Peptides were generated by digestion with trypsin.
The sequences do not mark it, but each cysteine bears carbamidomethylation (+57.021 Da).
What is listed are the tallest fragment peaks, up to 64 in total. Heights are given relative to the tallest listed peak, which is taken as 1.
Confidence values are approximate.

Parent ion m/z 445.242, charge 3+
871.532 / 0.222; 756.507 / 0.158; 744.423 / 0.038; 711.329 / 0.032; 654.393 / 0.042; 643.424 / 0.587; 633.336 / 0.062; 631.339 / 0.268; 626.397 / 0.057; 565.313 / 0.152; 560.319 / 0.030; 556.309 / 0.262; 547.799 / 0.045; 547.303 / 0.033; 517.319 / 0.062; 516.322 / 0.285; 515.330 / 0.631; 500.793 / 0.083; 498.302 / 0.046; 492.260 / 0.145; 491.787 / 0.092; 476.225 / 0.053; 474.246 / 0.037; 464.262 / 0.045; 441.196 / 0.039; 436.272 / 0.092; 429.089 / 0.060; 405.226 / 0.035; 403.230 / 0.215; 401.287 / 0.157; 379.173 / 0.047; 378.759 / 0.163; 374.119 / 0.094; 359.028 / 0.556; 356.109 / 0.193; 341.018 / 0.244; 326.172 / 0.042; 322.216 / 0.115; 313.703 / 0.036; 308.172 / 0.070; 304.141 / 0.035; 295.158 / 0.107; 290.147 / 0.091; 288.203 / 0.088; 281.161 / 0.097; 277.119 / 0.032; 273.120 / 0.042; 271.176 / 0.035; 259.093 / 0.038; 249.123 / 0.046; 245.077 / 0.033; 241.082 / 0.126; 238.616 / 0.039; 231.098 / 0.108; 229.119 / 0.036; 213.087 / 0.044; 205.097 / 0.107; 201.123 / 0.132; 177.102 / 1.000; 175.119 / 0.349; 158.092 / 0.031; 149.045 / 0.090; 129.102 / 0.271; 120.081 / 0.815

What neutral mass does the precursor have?
(m/z − 1.00728) × 3 = 1332.704 Da.

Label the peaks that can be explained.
{"y_1": 175.119, "y_2": 288.203, "y_3": 401.287, "y_4": 515.330, "y_5": 643.424, "y_5++": 322.216, "y_6": 756.507, "y_6++": 378.759, "y_7": 871.532, "y_7++": 436.272, "y_8++": 500.793, "y_9++": 565.313, "b_2": 205.097, "y_1-NH3": 158.092, "y_2-NH3": 271.176, "y_4-NH3": 498.302, "y_5-NH3": 626.397, "y_5-NH3++": 313.703, "y_8-H2O++": 491.787, "y_9-H2O++": 556.309, "a_2": 177.102, "int. DI-CO": 201.123, "int. DI": 229.119, "int. EE-CO": 231.098, "int. EE-H2O": 241.082, "int. ED": 245.077, "int. FE-CO": 249.123, "int. EE": 259.093, "int. FE": 277.119, "int. EED-H2O": 356.109, "int. EED": 374.119, "imm. F": 120.081}

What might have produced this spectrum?
  GFEEDIKNIIR (99%)

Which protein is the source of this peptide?
ATP-dependent RNA helicase DBP3 (DBP3, P20447), residues 271 to 281.